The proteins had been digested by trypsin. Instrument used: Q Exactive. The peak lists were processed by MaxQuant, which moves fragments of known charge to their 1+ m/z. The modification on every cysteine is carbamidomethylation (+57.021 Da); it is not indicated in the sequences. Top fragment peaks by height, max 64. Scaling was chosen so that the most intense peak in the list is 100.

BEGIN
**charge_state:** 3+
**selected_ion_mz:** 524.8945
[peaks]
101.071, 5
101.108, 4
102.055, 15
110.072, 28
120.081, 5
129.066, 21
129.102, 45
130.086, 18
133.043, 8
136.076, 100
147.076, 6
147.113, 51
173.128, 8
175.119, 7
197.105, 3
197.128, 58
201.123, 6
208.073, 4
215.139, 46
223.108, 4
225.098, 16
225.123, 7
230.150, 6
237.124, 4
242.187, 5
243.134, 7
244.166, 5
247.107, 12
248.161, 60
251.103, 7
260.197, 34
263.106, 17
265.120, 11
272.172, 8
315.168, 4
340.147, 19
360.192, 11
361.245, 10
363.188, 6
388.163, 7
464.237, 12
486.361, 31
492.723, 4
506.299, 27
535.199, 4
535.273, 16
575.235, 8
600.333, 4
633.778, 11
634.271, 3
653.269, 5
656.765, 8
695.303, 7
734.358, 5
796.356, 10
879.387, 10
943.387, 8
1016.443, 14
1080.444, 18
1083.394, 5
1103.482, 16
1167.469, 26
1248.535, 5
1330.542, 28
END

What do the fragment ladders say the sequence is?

The neutral mass of the precursor (m/z 524.8945, 3+) is 1571.662 Da.

y ladder (C-terminus first), start = water + proton (19.018):
y1 147.113: +128.095 = K
y2 248.161: +101.048 = T
y3 363.188: +115.027 = D
y4 464.237: +101.049 = T
y5 535.273: +71.036 = A
y6 695.303: +160.030 = C(+57.02)
y7 796.356: +101.053 = T
y8 943.387: +147.031 = M(+15.99)
y9 1080.444: +137.057 = H
y10 1167.469: +87.025 = S
y11 1330.542: +163.073 = Y
From the last y ion to the whole peptide (MH+): 242.13 = perhaps E + L/I, or K + N (order unknown)

What the steps support is [242.13]YSHM[+15.9949]TCATDTK; they leave the rest open.

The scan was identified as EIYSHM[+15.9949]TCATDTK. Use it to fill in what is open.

EI weighs 242.127, for the gap of 242.13.
Peptide mass: 1571.660 Da (calculated).

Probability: 99%
Peak assignments: {"imm(K)": 101.108, "a1": 102.055, "imm(H)": 110.072, "y1-H2O": 129.102, "y1-NH3": 130.086, "imm(C(cam))": 133.043, "imm(Y)": 136.076, "y1": 147.113, "internal SH-CO": 197.105, "a2": 215.139, "internal YS-CO": 223.108, "internal SH": 225.098, "b2-H2O": 225.123, "y2-H2O": 230.150, "b2": 243.134, "y2": 248.161, "internal YS": 251.103, "y3": 363.188, "internal YSH": 388.163, "y4": 464.237, "internal YSHM[+15.9949]": 535.199, "y5": 535.273, "y10-H2O++": 575.235, "y11-H2O++": 656.765, "y6": 695.303, "y7": 796.356, "y8-CH4SO": 879.387, "y8": 943.387, "y9-CH4SO": 1016.443, "y9": 1080.444, "y10-CH4SO": 1103.482, "y10": 1167.469, "y11": 1330.542}